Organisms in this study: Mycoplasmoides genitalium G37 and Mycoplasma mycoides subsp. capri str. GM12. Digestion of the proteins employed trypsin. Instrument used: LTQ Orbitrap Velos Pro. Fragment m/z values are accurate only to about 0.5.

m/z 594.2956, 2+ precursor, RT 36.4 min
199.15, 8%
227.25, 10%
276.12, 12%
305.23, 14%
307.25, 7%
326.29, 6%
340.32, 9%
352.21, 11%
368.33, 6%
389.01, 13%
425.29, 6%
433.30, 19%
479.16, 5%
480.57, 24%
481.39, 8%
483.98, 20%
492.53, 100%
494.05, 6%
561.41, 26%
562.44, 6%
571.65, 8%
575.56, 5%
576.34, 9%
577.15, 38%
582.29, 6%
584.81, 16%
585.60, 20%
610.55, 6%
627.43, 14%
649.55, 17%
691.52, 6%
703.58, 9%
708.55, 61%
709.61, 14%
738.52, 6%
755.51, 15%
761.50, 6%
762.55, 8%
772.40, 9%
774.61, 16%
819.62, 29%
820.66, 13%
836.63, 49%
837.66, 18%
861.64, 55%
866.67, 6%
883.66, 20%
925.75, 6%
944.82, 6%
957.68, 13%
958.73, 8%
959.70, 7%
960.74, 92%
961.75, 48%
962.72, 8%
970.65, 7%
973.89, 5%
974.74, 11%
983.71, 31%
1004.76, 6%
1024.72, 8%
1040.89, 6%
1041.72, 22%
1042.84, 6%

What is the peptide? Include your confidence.
GFFQFQQSAK
Assignment confidence: almost certain, 99%

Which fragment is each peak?
305.23 (y3); 433.30 (y4); 561.41 (y5); 708.55 (y6); 836.63 (y7); 983.71 (y8); 492.53 (y8++); 352.21 (b3); 480.57 (b4); 627.43 (b5); 755.51 (b6); 883.66 (b7); 970.65 (b8); 1041.72 (b9); 691.52 (y6-NH3); 819.62 (y7-NH3); 610.55 (b5-NH3); 738.52 (b6-NH3); 866.67 (b7-NH3); 1024.72 (b9-NH3); 585.60 (precursor-H2O++); 481.39 (b4 isotope); 562.44 (y5 isotope); 709.61 (y6 isotope); 820.66 (y7-NH3 isotope); 837.66 (y7 isotope); 1042.84 (b9 isotope)